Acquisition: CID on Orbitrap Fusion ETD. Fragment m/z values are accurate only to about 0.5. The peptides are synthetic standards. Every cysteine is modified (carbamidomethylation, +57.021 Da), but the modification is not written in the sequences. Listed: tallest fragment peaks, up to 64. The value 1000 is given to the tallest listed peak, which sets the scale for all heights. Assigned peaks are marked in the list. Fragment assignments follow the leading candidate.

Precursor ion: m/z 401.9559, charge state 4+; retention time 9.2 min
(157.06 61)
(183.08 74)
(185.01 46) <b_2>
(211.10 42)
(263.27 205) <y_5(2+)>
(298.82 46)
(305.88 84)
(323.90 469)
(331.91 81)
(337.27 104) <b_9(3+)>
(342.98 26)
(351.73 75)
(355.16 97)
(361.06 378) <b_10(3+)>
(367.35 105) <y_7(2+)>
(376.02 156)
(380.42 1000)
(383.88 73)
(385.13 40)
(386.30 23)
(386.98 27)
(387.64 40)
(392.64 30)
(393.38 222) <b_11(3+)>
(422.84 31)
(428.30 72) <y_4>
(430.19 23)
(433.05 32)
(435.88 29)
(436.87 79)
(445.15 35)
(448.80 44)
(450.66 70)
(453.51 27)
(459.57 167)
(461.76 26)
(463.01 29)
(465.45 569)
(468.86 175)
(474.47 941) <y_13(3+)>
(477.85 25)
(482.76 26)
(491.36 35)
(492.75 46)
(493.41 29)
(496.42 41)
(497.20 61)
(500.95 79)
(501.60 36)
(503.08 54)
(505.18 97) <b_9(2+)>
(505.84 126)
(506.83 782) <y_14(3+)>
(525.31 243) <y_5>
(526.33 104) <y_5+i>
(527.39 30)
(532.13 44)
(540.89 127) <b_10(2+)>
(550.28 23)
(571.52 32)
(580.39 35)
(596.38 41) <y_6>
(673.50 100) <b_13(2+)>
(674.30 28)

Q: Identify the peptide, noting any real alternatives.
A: SPANNHNHHAPPAIK - 99%

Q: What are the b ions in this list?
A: b2, b9, b10, b11 and b13.

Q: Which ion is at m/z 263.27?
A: The peak at m/z 263.27 is y_5(2+): the last 5 residues (PPAIK), charge 2+.